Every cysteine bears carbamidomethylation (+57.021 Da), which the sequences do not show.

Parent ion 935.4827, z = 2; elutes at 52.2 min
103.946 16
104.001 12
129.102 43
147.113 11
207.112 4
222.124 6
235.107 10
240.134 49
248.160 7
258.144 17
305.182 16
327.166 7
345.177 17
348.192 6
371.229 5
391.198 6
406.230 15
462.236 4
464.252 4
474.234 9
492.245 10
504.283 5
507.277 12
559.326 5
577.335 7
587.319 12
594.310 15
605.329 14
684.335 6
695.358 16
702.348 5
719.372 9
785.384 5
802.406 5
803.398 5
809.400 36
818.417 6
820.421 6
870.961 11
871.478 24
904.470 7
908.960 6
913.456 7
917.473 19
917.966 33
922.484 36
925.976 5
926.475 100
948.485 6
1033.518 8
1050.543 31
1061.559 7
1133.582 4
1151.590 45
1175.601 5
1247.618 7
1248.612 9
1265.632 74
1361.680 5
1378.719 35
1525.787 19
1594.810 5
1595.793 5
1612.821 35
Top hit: EKSFLNTQLNTSTTGTK
Match confidence: secure
Modified residues: none | Elemental formula: C79H132N22O30 | Precursor error: +1.5 ppm | Intensity explained: 83% | Bonds covered: 16 of 16 | Residues whose order the peaks leave open: none
Peak annotations:
  926.475 precursor-H2O²⁺
  1265.632 y12
  240.134 b2-H2O
  1151.590 y11
  129.102 y1-H2O
  809.400 y8
  922.484 y9
  1612.821 y15
  1378.719 y13
  1050.543 y10
  1525.787 y14
  258.144 b2
  345.177 b3
  695.358 y7
  305.182 y3
  406.230 y4
  594.310 y6
  605.329 b5
  587.319 b5-H2O
  507.277 y5
  870.961 y16²⁺
  147.113 y1
  492.245 b4
  235.107 SF internal
  1248.612 y12-NH3
  719.372 b6
  474.234 b4-H2O
  1033.518 y10-NH3
  248.160 y2
  1247.618 y12-H2O
  577.335 a5
  327.166 b3-H2O
  1061.559 b9
  904.470 y9-H2O
  948.485 b8
  348.192 SFL internal
  820.421 b7
  702.348 b6-NH3
  802.406 b7-H2O
  803.398 b7-NH3
  1361.680 y13-NH3
  1595.793 y15-NH3
  1175.601 b10
  1594.810 y15-H2O
  464.252 a4
  1133.582 y11-H2O
  462.236 SFLN internal
  207.112 SF-CO internal

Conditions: Digestion: trypsin. The spectra come from Orbitrap Exploris 480, and fragmentation was by HCD.